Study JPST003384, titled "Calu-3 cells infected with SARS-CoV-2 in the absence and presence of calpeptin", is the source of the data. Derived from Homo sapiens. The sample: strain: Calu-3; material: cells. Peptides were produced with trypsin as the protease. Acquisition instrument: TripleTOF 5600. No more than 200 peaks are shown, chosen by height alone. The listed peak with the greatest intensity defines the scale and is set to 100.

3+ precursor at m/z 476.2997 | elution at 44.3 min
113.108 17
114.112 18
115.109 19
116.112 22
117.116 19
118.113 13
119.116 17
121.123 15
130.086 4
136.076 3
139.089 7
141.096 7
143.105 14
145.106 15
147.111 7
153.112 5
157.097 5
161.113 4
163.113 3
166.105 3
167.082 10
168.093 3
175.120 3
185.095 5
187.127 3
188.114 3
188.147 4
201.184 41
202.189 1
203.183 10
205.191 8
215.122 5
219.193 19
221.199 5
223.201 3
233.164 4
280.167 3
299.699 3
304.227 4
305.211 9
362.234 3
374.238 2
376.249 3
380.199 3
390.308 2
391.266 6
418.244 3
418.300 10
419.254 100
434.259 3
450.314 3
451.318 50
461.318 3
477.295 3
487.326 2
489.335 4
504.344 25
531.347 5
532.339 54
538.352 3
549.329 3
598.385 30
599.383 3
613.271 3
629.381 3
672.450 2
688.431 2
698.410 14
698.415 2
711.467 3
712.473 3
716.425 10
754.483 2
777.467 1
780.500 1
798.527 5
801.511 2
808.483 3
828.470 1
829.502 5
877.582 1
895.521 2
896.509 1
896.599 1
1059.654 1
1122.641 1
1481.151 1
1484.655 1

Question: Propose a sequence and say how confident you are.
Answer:
#1 [iTRAQ8plex]-NLPSLFK[iTRAQ8plex], probability 0.98

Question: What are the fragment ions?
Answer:
- y1, 451.318
- y2, 598.385
- y2²⁺, 299.699
- y3, 711.467
- b1, 419.254
- b2, 532.339
- b3, 629.381
- b4, 716.425
- b5, 829.502
- y4-H2O, 780.500
- b4-H2O, 698.415
- a1, 391.266
- a2, 504.344
- a4, 688.431
- a5, 801.511
- intact tag, 305.211
- tag reporter, 113.108
- tag reporter, 114.112
- tag reporter, 115.109
- tag reporter, 116.112
- tag reporter, 117.116
- tag reporter, 118.113
- tag reporter, 119.116
- tag reporter, 121.123
- y2 isotope, 599.383

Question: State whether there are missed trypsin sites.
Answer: Count: 0.

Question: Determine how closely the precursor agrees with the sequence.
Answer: The theoretical m/z is 476.3008, which gives an error of -2.3 ppm.